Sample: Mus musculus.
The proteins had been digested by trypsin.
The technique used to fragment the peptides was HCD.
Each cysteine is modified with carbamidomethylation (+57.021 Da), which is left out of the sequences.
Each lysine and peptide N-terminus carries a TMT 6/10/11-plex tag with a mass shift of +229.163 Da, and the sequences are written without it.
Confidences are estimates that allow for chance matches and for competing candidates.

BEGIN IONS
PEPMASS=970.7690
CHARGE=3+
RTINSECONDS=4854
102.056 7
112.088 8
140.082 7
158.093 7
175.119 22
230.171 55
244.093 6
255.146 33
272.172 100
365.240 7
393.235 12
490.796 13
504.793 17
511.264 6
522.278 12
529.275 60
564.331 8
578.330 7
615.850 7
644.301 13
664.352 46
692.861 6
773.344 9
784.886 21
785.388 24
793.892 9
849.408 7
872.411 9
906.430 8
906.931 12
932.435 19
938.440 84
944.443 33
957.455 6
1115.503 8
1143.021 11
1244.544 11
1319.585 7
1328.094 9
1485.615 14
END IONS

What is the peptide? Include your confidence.
#1 YEKEFGDGS(+79.97)DENEVEDQEPR - near certain, 99%

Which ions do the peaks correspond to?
[(102.056, "imm E"), (112.088, "imm R-NH3"), (158.093, "y1-NH3"), (175.119, "y1"), (230.171, "tag ion"), (244.093, "internal-EN"), (255.146, "y2-NH3"), (272.172, "y2"), (365.240, "a1"), (393.235, "b1"), (504.793, "b4^2+"), (511.264, "y4-H2O"), (522.278, "b2"), (529.275, "y4"), (578.330, "b5^2+"), (644.301, "y5"), (664.352, "b7^2+"), (692.861, "b8^2+"), (773.344, "y6"), (784.886, "b10-H3PO4^2+"), (785.388, "b10-H3PO4^2+ M+1"), (849.408, "b11-H3PO4^2+"), (872.411, "y7"), (906.430, "b12-H3PO4^2+"), (906.931, "b12-H3PO4^2+ M+1"), (1115.503, "y9"), (1244.544, "y10"), (1485.615, "y13-H3PO4")]

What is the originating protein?
DnaJ homolog subfamily C member 21 (Dnajc21, E9Q8D0), residues 275 to 294.

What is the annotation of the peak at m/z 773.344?
Peak at m/z 773.344, assigned y6: the last 6 residues (EDQEPR), charge 1+.

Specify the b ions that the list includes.
b1, b2, b4, b5, b7 and b8.

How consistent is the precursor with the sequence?
Referenced to the computed m/z of 970.7621, the error is +7.1 ppm.